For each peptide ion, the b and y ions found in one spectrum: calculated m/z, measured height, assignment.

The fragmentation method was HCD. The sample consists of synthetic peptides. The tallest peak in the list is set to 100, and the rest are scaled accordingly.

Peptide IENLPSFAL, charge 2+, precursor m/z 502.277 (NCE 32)
132.1019 100 y1
203.1390 47 y2
243.1339 35 b2
357.1768 72 b3
470.2609 61 b4
534.2922 20 y5
654.3457 18 b6
801.4141 21 b7
872.4512 15 b8

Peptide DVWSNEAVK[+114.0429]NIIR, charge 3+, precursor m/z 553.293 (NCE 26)
175.1190 6 y1
215.1026 20 b2
288.2030 6 y2
379.2376 7 y5^2
401.1819 3 b3
401.2871 3 y3
428.7718 4 y6^2
464.2903 2 y7^2
515.3300 12 y4
528.8116 2 y8^2
585.8331 8 y9^2
629.3491 27 y10^2
722.3888 100 y11^2
731.2995 1 b6
757.4679 13 y5
802.3366 1 b7
856.5363 7 y6
927.5734 7 y7
1056.6160 2 y8
1170.6589 2 y9
1257.6909 1 y10

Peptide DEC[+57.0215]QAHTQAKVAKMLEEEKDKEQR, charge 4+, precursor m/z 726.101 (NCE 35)
175.1190 70 y1
245.0768 73 b2
280.6612 5 y4^2
303.1775 100 y2
338.1747 5 y5^2
402.2221 22 y6^2
405.1075 43 b3
432.2201 27 y3
466.7434 20 y7^2
485.6878 5 b8^2
531.2647 18 y8^2
533.1660 8 b4
545.2786 5 y13^3
560.3151 98 y4
578.3015 8 y14^3
595.7860 15 y9^2
604.2031 12 b5
620.9998 5 y15^3
634.7880 5 b11^2
644.6788 5 y16^3
652.3281 38 y10^2
670.3066 5 b12^2
675.3420 83 y5
687.3650 8 y17^3
717.8483 80 y11^2
721.0475 27 y18^3
741.2621 10 b6
766.7339 25 y19^3
781.8958 35 y12^2
790.4129 27 y20^3
803.4370 38 y6
817.4143 62 y13^2
833.0991 12 y21^3
842.3098 5 b7
866.9485 40 y14^2
886.4426 22 y22^3
930.9960 8 y15^2
932.4796 27 y7
966.5146 18 y16^2
970.3683 10 b8
1030.5438 8 y17^2
1041.4054 18 b9
1061.5222 25 y8
1081.0677 12 y18^2
1190.5648 25 y9
1303.6488 15 y10
1434.6893 5 y11

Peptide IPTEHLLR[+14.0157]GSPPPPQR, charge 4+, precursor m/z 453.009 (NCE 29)
175.1190 16 y1
211.1441 1 b2
249.1452 5 y4^2
297.6715 3 y5^2
303.1775 4 y2
335.8578 6 y9^3
346.1979 12 y6^2
373.5487 23 b10^3
400.2303 100 y3
405.8997 5 b11^3
456.9335 9 y12^3
497.2831 75 y4
499.9477 2 y13^3
503.2831 40 y9^2
516.3035 2 b9^2
533.6302 12 y14^3
559.8251 74 y10^2
565.9811 76 y15^3
578.2933 4 b5
594.3358 18 y5
608.3458 11 b11^2
616.3671 16 y11^2
684.8966 19 y12^2
691.3886 11 y6
749.4178 25 y13^2
799.9417 28 y14^2
835.4421 2 y8
1005.5588 4 y9

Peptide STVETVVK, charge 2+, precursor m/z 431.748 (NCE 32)
147.1128 29 y1
189.0870 42 b2
246.1812 44 y2
337.7078 3 y6^2
345.2496 13 y3
446.2973 39 y4
575.3399 76 y5
674.4083 100 y6
775.4560 7 y7

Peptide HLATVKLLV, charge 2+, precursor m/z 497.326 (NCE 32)
118.0863 7 y1
231.1703 36 y2
251.1503 100 b2
322.1874 12 b3
325.7029 4 b6^2
344.2544 2 y3
382.2449 64 b7^2
423.2350 15 b4
438.7869 32 b8^2
472.3493 11 y4
522.3035 38 b5
571.4178 3 y5
650.3984 24 b6
672.4655 3 y6
743.5026 15 y7
763.4825 19 b7
856.5866 4 y8

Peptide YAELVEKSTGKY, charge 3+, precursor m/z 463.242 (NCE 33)
182.0812 100 y1
235.1077 31 b2
310.1761 16 y2
364.1503 15 b3
367.1976 14 y3
406.7111 3 y7^2
456.2453 17 y8^2
468.2453 14 y4
477.2344 4 b4
512.7873 19 y9^2
555.2773 36 y5
577.3086 11 y10^2
603.8219 6 b11^2
612.8271 25 y11^2
683.3723 24 y6
812.4149 45 y7
911.4833 41 y8
1024.5674 8 y9

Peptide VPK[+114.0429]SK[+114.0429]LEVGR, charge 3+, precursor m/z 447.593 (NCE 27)
175.1190 4 y1
197.1284 3 b2
232.1404 12 y2
287.1714 4 y5^2
331.2088 29 y3
439.2664 7 b3
441.2638 5 b6^2
451.7563 3 y7^2
460.2514 49 y4
505.7851 3 b7^2
526.2984 2 b4
555.3193 6 b8^2
572.8253 16 y8^2
573.3355 35 y5
583.8300 2 b9^2
621.3517 100 y9^2
768.4363 3 b5
815.4734 3 y6
902.5054 6 y7

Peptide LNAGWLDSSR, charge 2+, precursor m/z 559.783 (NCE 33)
175.1190 9 y1
228.1343 84 b2
262.1510 4 y2
299.1714 15 b3
349.1830 44 y3
356.1928 4 b4
382.1903 2 y6^2
464.2100 47 y4
542.2722 7 b5
577.2940 99 y5
763.3734 45 y6
820.3948 86 y7
891.4319 100 y8
1005.4749 24 y9

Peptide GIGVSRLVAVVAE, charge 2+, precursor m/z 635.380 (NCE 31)
148.0604 40 y1
171.1128 27 b2
219.0975 70 y2
228.1343 4 b3
318.1660 15 y3
327.2027 2 b4
342.2136 1 b7^2
391.7478 4 b8^2
417.2344 1 y4
427.2664 20 b9^2
476.8005 22 b10^2
488.2715 2 y5
526.3348 3 b11^2
570.3358 2 b6
683.4199 8 b7
782.4883 24 b8
853.5254 50 b9
943.5571 6 y9
952.5938 100 b10
1051.6622 51 b11
1099.6470 5 y11
1122.6993 8 b12

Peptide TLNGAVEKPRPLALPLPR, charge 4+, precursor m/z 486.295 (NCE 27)
175.1190 1 y1
215.1390 9 b2
241.6579 7 y4^2
272.1717 3 y2
385.2558 1 y3
482.3085 19 y4
495.9803 2 y13^3
519.6594 4 y14^3
538.6665 12 y15^3
565.3638 14 y10^2
576.6808 100 y16^3
614.3755 15 y17^3
629.4113 5 y11^2
674.3908 10 b13^2
693.9326 12 y12^2
730.9328 4 b14^2
743.4669 14 y13^2
778.9854 3 y14^2
807.4961 5 y15^2